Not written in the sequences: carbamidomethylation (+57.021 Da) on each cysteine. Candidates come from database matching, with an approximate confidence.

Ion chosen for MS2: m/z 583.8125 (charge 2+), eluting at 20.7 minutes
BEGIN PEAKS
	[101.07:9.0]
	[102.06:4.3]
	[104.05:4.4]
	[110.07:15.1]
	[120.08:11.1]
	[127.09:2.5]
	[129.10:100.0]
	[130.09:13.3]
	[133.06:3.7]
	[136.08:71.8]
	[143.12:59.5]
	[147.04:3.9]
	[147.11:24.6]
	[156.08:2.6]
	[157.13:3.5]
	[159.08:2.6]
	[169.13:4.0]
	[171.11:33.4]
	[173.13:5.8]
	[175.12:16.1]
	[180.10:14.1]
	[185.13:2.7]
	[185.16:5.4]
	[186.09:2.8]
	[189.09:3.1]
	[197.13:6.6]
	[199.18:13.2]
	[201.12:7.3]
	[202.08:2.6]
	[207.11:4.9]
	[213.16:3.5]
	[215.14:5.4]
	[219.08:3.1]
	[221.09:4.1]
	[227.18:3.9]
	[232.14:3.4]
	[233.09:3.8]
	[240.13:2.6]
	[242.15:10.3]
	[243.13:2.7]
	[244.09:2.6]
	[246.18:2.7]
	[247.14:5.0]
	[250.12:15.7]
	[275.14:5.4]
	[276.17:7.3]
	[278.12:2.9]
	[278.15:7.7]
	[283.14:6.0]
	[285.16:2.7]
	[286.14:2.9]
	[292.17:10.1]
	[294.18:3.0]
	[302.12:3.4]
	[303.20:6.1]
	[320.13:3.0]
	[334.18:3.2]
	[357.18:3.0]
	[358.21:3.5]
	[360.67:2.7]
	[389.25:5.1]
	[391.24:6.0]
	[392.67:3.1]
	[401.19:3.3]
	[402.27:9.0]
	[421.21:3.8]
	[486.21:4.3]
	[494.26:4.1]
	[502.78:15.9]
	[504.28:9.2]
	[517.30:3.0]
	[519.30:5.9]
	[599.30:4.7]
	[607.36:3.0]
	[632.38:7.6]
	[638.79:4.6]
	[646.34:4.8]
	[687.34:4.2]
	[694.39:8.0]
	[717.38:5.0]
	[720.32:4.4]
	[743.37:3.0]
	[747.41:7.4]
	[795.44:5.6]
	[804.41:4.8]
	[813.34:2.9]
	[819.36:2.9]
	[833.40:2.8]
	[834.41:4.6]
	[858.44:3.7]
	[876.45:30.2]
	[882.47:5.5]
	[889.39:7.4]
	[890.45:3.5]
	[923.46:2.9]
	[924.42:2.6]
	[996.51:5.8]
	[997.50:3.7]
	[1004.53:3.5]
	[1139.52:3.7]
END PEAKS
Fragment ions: [(120.08, "imm(F)"), (143.12, "a2"), (171.11, "b2"), (175.12, "y1"), (285.16, "b3"), (519.30, "y4-NH3"), (607.36, "y5"), (694.39, "y6"), (795.44, "y7"), (882.47, "y8"), (996.51, "y9")]
Peptide call: VANSTSATFLR, 85%; else none of these, 15%
PTMs: none
Monoisotopic mass: 1165.6091 Da
Mass error: +1.1 ppm
Cleavages seen: 6 of 10
Neutral mass: 1165.610 Da
Specificity: one end was not made by the enzyme
Stretches of unproven order: V1-A2, A7-L10

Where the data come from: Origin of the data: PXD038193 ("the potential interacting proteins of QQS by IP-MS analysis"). This one is from Arabidopsis thaliana. Sample conditions: material: anthers; time: flower stage 12-15; genotype: QQS overexpression (35S:QQS-Flag); extract: anti-FLAG immunoprecipitation. Enzyme: trypsin. Mass spectrometer: LTQ. Fragmentation method: HCD.